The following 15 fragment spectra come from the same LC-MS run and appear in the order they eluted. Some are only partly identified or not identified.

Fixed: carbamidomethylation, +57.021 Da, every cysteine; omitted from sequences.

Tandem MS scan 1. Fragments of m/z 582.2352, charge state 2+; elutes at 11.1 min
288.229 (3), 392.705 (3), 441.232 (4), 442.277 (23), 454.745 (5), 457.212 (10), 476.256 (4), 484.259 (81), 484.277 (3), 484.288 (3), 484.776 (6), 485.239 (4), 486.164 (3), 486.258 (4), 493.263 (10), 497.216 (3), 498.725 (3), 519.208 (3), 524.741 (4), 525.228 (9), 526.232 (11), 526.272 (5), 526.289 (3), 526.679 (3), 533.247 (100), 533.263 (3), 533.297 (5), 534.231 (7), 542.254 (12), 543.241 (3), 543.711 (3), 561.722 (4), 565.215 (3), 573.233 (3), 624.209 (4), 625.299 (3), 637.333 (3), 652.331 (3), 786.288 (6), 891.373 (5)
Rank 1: S[Phospho]RSGSS[Phospho]PGLR, about even; else SRSGS[Phospho]S[Phospho]PGLR, less likely; else SRS[Phospho]GSS[Phospho]PGLR, less likely
Localization is not certain.
Annotated peaks, taking the likeliest candidate: y4 = 442.277, y9++ = 498.725, b5-H3PO4 = 457.212, b6-H3PO4 = 624.209, b9-H3PO4 = 891.373, b9-H2O++ = 486.164, prec-H3PO4++ = 533.247, prec-H2O++ = 573.233

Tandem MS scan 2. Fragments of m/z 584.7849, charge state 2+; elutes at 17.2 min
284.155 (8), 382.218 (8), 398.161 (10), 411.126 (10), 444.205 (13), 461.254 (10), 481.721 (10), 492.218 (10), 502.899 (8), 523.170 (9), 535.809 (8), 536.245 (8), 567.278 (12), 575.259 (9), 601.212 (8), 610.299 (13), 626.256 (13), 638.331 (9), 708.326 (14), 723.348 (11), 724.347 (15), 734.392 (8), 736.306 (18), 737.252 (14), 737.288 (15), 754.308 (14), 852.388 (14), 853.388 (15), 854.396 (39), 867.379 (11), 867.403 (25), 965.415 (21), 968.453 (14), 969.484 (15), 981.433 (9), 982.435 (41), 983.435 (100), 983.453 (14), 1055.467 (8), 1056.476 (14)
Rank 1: LSTIQNS[Phospho]PTK, more likely than not; else LSTIQNSPT[Phospho]K, less likely
Localization is not certain.
Annotated peaks, taking the likeliest candidate: y5 = 626.256, y6 = 754.308, y7 = 867.403, y8 = 968.453, y9 = 1055.467, y6-H2O = 736.306, y6-NH3 = 737.288, b3-H2O = 284.155

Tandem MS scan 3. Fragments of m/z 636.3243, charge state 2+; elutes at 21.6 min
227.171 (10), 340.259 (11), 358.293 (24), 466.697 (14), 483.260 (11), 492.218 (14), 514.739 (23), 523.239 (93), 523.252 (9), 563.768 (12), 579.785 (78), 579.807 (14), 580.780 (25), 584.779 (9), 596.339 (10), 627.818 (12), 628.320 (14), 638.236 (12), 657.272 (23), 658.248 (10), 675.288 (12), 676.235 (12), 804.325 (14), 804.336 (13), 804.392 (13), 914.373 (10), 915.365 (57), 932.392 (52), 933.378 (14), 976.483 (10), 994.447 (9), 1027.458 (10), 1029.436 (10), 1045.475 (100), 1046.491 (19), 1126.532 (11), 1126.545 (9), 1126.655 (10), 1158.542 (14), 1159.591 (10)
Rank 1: ILIQERY[Phospho]EK, almost certain
Annotated peaks: y4 = 675.288, y5 = 804.325, y6 = 932.392, y6++ = 466.697, y7 = 1045.475, y7++ = 523.239, y8 = 1158.542, y8++ = 579.785, b2 = 227.171, b3 = 340.259, y4-H2O = 657.272, y4-NH3 = 658.248, y6-H2O = 914.373, y6-NH3 = 915.365, y7-H2O = 1027.458, prec-NH3++ = 627.818, prec-NH3++ M+1 = 628.320

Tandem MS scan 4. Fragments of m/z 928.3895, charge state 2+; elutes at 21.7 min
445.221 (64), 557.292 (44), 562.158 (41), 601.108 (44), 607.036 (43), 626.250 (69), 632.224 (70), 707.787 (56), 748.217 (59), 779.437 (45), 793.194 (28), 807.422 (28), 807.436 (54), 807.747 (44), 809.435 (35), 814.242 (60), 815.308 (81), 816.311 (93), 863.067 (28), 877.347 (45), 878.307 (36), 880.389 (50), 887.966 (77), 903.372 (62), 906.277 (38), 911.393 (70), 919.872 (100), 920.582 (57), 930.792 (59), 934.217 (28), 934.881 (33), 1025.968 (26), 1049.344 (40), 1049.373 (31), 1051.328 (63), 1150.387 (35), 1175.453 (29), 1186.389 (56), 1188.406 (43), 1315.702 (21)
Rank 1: LISQDIHSNTY[Phospho]NY[Phospho]K, more likely than not
Annotated peaks: y7 = 1049.344, y8 = 1186.389, y12++ = 815.308, b5 = 557.292, b7 = 807.436, a7 = 779.437, prec-NH3++ = 919.872

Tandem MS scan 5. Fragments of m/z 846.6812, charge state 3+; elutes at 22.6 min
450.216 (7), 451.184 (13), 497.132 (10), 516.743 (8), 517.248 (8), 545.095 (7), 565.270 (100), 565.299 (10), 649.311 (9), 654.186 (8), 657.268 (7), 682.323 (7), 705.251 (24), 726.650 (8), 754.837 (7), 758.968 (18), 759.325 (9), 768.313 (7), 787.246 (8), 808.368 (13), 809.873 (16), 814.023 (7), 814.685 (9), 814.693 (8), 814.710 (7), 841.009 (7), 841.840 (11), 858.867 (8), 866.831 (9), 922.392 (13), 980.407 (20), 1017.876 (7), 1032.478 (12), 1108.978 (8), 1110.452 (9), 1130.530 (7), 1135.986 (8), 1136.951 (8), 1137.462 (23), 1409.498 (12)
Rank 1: YTGEEDGAGGHS[Phospho]PAPPQTEECLR, highly likely
Annotated peaks: y8 = 1032.478, y8++ = 516.743, y9++ = 565.270, y11++ = 649.311, y17++ = 922.392, y21++ = 1137.462, b4 = 451.184, b14 = 1409.498, b14++ = 705.251, prec-H3PO4+++ = 814.023, prec-NH3+++ = 841.009, y8++ M+1 = 517.248

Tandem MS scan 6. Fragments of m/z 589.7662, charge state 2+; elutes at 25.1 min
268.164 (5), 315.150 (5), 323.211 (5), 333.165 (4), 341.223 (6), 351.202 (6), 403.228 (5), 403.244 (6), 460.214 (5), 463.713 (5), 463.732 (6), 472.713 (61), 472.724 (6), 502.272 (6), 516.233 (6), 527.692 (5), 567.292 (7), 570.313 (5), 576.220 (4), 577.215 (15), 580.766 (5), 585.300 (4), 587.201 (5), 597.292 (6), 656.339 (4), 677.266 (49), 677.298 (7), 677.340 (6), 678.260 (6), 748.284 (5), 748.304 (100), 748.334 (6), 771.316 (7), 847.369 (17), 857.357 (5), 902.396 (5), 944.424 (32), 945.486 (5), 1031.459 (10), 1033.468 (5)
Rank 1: FSPVATASY[Phospho]R, almost certain
Annotated peaks: y4 = 576.220, y5 = 677.266, y6 = 748.304, y7 = 847.369, y8 = 944.424, y8++ = 472.713, y9 = 1031.459, y9++ = 516.233, b5 = 502.272, y8-H2O++ = 463.713, b6-H2O = 585.300, b7-H2O = 656.339, prec-H2O++ = 580.766, internal-PVA = 268.164

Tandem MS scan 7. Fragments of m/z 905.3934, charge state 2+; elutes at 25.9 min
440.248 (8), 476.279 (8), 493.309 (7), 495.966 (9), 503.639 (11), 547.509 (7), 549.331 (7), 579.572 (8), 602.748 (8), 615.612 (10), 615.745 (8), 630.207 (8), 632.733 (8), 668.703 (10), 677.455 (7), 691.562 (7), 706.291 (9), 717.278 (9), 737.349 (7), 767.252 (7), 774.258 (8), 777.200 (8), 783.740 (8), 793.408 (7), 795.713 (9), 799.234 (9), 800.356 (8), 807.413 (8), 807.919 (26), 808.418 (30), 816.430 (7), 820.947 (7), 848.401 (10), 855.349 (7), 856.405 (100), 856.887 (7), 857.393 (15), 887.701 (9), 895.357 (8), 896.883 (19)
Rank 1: LGSLSARS[Phospho]DS[Phospho]EATISR, less likely; else LGSLS[Phospho]ARSDS[Phospho]EATISR, less likely; else LGS[Phospho]LSARSDS[Phospho]EATISR, less likely; else LGSLS[Phospho]ARS[Phospho]DSEATISR, less likely
Localization is not certain.
Annotated peaks, taking the likeliest candidate: y4 = 476.279, y10-NH3++ = 632.733, b5-H2O = 440.248, prec-H3PO4++ = 856.405, prec-NH3++ = 896.883

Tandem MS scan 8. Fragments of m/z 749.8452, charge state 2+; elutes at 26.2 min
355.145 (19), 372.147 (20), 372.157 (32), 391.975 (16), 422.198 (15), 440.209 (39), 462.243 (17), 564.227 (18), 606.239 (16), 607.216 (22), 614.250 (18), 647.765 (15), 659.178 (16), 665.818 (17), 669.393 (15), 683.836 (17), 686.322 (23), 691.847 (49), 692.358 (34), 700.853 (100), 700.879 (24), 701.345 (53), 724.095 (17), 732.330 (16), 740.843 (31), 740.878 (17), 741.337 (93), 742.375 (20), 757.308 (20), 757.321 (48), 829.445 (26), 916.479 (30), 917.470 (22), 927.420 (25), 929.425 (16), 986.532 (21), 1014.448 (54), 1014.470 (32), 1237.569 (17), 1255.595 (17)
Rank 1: QDQISGLSQS[Phospho]EVK, about even; else QDQISGLS[Phospho]QSEVK, about even
Localization is not certain.
Annotated peaks, taking the likeliest candidate: y6 = 757.308, y8 = 927.420, y9 = 1014.448, y11 = 1255.595, b3 = 372.147, b7 = 742.375, y8-H3PO4 = 829.445, y9-H3PO4 = 916.479, y11-H2O = 1237.569, prec-H3PO4++ = 700.853, prec-H2O++ = 740.843, prec-NH3++ = 741.337

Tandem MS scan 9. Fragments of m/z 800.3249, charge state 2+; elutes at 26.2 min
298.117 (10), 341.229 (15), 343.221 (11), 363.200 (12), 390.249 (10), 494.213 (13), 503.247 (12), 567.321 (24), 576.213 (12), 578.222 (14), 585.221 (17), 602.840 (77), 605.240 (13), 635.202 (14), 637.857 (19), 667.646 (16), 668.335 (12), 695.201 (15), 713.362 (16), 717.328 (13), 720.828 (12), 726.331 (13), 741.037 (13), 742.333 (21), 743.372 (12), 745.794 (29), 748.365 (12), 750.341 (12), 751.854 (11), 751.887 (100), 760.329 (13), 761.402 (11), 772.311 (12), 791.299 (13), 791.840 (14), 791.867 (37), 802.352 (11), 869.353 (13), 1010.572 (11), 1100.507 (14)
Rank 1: QFM[Oxidation]AETQFTS[Phospho]GEK, less likely; else QFM[Oxidation]AET[Phospho]QFTSGEK, less likely; else QFM[Oxidation]AETQFT[Phospho]SGEK, less likely
Localization is not certain.
Annotated peaks, taking the likeliest candidate: b4 = 494.213, y5-H3PO4 = 503.247, b5-H2O = 605.240

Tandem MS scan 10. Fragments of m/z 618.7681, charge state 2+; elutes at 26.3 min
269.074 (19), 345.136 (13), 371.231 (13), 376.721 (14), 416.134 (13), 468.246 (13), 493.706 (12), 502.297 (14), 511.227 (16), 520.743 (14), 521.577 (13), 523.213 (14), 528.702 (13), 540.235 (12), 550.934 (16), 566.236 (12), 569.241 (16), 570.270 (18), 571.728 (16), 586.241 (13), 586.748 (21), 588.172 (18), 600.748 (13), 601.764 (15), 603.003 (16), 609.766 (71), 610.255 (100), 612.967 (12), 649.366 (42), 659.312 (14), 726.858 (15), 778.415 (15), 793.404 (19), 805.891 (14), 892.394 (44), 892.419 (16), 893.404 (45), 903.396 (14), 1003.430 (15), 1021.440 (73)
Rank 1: NTEY[Phospho]FNQLK, almost certain
Annotated peaks: y4 = 502.297, y5 = 649.366, y6 = 892.394, y7 = 1021.440, y7++ = 511.227, b3 = 345.136, b4 = 588.172, y3-NH3 = 371.231, y7-H2O = 1003.430, prec-H2O++ = 609.766, prec-NH3++ = 610.255, y6 M+1 = 893.404

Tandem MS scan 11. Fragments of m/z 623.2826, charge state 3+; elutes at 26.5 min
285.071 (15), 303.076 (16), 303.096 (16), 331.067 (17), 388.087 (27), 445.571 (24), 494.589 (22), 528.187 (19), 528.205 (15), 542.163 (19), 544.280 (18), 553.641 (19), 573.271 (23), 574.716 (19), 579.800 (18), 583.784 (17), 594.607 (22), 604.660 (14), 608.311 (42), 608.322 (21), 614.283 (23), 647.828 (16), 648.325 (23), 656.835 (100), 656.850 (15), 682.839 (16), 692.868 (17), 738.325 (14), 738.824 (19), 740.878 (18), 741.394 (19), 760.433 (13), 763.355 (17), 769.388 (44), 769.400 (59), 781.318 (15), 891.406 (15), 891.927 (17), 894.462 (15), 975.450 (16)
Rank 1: SY[Phospho]GPAPGAGHVQDYGALK, highly likely
Annotated peaks: y10++ = 544.280, y11++ = 579.800, y12++ = 608.311, y13++ = 656.835, y15++ = 740.878, y16++ = 769.388, b2 = 331.067, b3 = 388.087, y6-H2O = 648.325, y13-H2O++ = 647.828, a2 = 303.076

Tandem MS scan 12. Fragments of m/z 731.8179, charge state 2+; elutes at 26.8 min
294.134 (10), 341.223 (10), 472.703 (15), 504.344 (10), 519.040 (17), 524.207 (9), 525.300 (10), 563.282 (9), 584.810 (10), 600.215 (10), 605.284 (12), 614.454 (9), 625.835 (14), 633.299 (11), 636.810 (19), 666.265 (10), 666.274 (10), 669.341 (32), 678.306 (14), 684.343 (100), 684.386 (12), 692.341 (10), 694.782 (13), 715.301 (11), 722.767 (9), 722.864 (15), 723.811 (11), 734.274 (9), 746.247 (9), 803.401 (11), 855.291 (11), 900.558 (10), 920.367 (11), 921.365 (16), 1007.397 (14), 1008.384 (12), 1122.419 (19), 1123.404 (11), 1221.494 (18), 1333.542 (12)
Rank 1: LQVDSAEY[Phospho]GCLK, highly likely
Annotated peaks: y7 = 920.367, y8 = 1007.397, y9 = 1122.419, y10 = 1221.494, b3 = 341.223, y11-H2O++ = 666.274

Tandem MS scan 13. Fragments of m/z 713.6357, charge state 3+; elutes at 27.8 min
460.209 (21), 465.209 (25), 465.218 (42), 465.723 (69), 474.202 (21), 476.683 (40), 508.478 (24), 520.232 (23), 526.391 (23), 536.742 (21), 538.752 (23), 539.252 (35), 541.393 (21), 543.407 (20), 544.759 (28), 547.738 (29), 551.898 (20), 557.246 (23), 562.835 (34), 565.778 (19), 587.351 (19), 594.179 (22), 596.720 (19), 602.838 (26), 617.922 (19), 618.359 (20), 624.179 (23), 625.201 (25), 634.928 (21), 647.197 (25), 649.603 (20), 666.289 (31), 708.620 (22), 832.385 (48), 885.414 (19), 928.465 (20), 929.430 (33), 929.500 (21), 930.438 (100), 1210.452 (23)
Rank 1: ERTS[Phospho]S[Phospho]LTQFPPSQSEER, less likely; else ERTSS[Phospho]LT[Phospho]QFPPSQSEER, less likely; else ERTS[Phospho]SLT[Phospho]QFPPSQSEER, less likely; else ERT[Phospho]SS[Phospho]LTQFPPSQSEER, less likely
Localization is not certain.
Annotated peaks, taking the likeliest candidate: y4 = 520.232, y7 = 832.385, y8 = 929.430, y8++ = 465.218, y9++ = 538.752, b9 = 1210.452, b9-H2O++ = 596.720

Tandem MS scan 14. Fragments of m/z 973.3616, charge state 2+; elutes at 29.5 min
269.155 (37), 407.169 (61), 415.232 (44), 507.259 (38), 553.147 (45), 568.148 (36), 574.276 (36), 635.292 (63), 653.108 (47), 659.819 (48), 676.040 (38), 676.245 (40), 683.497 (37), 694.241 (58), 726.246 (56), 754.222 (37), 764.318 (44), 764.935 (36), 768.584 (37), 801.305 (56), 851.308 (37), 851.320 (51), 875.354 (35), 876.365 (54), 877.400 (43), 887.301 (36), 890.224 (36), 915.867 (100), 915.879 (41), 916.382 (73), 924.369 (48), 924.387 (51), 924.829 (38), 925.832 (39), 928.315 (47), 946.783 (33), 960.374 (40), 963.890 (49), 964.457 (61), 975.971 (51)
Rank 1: VFCVEEEDS[Phospho]ESS[Phospho]LQK, about even; else VFCVEEEDS[Phospho]ES[Phospho]SLQK, less likely; else VFCVEEEDSES[Phospho]S[Phospho]LQK, less likely
Localization is not certain.
Annotated peaks, taking the likeliest candidate: b3 = 407.169, b5 = 635.292, b6 = 764.318, y13-H3PO4++ = 801.305, b7-H2O = 875.354, prec-H3PO4++ = 924.369

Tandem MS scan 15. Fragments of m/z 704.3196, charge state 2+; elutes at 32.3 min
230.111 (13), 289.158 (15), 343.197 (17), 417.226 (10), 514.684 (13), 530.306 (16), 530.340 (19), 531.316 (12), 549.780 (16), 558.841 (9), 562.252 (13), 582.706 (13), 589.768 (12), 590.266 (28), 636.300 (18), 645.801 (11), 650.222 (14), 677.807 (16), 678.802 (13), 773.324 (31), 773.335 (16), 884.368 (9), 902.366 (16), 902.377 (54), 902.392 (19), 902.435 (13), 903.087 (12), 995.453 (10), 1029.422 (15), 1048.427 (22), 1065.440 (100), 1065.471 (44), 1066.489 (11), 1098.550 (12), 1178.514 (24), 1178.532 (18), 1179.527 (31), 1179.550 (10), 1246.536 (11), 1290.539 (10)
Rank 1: TQLYEY[Phospho]LQNR, almost certain
Annotated peaks: y2 = 289.158, y3 = 417.226, y4 = 530.306, y5 = 773.335, y6 = 902.377, y7 = 1065.440, y8 = 1178.532, y8++ = 589.768, b2 = 230.111, b3 = 343.197, y6-H2O = 884.368, y7-NH3 = 1048.427

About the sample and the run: Organism of origin: Homo sapiens. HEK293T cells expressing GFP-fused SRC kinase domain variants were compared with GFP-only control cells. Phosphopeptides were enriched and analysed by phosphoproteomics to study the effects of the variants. Experimental condition: strain: HEK293T; material: cell lysate; extract: TiO2 phosphopeptide enrichment. Digest: trypsin.